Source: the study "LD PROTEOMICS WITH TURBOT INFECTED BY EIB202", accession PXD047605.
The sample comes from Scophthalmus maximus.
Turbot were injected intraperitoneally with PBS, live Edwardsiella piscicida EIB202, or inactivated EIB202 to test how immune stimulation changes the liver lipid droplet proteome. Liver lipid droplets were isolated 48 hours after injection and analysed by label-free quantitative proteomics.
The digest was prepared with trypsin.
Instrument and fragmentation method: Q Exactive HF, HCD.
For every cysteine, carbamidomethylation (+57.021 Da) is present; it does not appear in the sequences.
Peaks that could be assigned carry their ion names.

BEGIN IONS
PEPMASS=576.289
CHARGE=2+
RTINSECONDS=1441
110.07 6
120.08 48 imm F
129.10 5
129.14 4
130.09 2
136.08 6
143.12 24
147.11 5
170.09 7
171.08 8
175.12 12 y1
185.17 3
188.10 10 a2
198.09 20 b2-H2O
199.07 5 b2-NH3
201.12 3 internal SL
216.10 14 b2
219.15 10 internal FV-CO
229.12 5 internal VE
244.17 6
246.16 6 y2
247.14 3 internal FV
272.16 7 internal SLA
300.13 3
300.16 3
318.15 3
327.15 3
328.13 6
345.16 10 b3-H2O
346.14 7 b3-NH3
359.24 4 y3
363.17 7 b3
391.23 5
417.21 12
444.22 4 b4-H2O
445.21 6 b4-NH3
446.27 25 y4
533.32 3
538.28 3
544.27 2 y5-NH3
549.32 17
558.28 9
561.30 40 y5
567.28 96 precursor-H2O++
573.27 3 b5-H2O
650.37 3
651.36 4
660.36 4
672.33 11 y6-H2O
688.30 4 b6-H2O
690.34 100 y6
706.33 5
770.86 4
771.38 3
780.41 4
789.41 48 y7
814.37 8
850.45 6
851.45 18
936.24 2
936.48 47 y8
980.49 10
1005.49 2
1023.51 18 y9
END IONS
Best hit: QSFVEDSLAR (99%)
Modified residues: none; Molecular formula: C49H78N14O18; Calculated mass: 1150.5619 Da; Intensity explained: 73%; Bond coverage: 9 of 9; Measured neutral mass: 1150.563 Da; Stretches of unproven order: none